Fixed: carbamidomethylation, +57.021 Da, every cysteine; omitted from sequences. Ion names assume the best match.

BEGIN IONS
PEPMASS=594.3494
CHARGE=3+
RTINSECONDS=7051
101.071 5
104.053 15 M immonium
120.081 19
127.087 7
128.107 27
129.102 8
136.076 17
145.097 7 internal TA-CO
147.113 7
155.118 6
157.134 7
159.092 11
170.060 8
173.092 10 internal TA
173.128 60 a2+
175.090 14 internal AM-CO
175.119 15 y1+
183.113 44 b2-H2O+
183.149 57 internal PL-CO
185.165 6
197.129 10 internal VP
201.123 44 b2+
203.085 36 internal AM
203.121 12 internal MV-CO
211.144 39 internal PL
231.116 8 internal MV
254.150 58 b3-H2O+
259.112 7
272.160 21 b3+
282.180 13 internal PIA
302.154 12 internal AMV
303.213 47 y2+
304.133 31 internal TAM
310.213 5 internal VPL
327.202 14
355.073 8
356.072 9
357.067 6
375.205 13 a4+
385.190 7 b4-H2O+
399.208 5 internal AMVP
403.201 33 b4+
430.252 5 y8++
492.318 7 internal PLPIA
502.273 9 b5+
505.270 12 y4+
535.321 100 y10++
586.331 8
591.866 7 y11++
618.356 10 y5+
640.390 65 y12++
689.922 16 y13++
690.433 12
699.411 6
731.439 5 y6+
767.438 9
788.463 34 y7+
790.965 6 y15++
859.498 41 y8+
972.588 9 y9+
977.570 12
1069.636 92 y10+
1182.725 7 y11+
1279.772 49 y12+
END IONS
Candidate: VTAMVPLPIAGLLSDKR
Chance of being right: 99%
Chemical formula: C80H141N21O22S | Calculated mass: 1780.0281 Da | Bond coverage: 14 of 16 | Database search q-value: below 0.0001 | Order not shown by the fragments: V1-T2, S14-D15

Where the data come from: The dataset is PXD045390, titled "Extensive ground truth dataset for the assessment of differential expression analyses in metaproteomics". Digestion: trypsin. The fragmentation method was HCD, and the measurements were made on Orbitrap Exploris 480.